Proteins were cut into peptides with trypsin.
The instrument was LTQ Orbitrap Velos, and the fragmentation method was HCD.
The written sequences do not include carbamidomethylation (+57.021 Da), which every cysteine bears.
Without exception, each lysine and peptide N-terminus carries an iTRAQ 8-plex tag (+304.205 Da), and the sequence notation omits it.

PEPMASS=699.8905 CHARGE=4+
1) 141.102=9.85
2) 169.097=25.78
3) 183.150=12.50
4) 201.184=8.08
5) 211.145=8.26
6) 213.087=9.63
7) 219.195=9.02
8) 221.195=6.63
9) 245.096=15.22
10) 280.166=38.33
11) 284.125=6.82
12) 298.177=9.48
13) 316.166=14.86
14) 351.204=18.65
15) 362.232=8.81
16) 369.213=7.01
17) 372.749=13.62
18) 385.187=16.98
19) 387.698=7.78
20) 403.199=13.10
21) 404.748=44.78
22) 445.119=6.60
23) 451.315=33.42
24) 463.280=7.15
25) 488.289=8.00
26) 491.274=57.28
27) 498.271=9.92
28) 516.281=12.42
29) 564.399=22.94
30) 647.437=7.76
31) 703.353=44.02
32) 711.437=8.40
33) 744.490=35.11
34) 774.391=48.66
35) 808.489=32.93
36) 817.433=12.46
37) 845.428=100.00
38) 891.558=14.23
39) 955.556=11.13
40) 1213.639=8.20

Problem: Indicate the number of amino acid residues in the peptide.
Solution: Residue count: 21.

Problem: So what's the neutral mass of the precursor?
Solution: 2795.533 Da. Working: subtract the proton mass 1.00728 from the m/z, then multiply by 4.

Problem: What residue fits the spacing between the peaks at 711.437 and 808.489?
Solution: The observed gap, 97.052, agrees with the residue mass of proline (P), 97.053.

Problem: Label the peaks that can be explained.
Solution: 451.315 is y1, 564.399 is y2, 711.437 is y3, 808.489 is y4, 404.748 is y4 2+, 955.556 is y5, 362.232 is b1, 491.274 is b2, 703.353 is b4, 774.391 is b5, 845.428 is b6, 1213.639 is b10, 647.437 is y3-CH4SO, 744.490 is y4-CH4SO, 372.749 is y4-CH4SO 2+, 891.558 is y5-CH4SO, 463.280 is a2, 817.433 is a6, 141.102 is int AP-CO, 169.097 is int AP, 183.150 is int PL-CO, 211.145 is int PL, 213.087 is int PD, 245.096 is int PM(ox), 280.166 is int PLS-H2O, 284.125 is int PDA, 298.177 is int PLS, 316.166 is int PAF, 369.213 is int APLS, 403.199 is int PAFS, 516.281 is int PAFSL

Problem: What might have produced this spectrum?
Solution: GEPDAAPLSAPAFSLIFPM(ox)LK
Confidence: 99%

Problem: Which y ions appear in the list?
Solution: y1, y2, y3, y4 and y5.

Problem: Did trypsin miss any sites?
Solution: Missed sites: 0.

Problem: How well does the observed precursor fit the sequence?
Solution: Theoretical m/z 699.8921; mass error -2.3 ppm.